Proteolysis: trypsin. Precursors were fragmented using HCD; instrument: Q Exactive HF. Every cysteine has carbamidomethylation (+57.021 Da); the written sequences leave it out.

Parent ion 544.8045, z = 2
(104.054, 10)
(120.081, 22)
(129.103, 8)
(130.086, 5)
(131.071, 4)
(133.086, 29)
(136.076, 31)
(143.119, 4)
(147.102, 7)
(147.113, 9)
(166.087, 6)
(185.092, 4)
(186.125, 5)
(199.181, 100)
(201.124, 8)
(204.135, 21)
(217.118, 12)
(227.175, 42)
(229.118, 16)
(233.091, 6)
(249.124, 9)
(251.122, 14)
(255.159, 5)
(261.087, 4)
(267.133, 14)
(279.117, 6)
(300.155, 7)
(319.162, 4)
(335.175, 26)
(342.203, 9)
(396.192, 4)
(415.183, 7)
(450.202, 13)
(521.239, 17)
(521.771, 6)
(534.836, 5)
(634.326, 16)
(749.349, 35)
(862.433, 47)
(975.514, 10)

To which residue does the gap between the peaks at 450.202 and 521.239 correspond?
Observed difference: 71.037. Matching residue: alanine (A). Residue mass: 71.037.

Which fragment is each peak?
y1 +K at 147.113, y2 +G at 204.135, y3 +M at 335.175, y4 +D at 450.202, y5 +A at 521.239, y6 +L at 634.326, y7 +D at 749.349, y8 +I at 862.433, y9 +L at 975.514, b2 +LL at 227.175, y1-H2O at 129.103, y1-NH3 at 130.086, y2-H2O at 186.125, a2 at 199.181, int. ID-CO at 201.124, int. ID at 229.118, int. DLA at 300.155, int. LID at 342.203, int. DLAD at 415.183, imm(M) at 104.054

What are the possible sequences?
LLIDLADMGK (99%)

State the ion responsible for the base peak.
You are looking at a2 at m/z 199.181, which corresponds to the first 2 residues (LL), charge 1+, minus CO.

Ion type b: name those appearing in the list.
b2.

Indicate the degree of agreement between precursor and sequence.
The computed m/z is 544.8046; the error is therefore -0.3 ppm.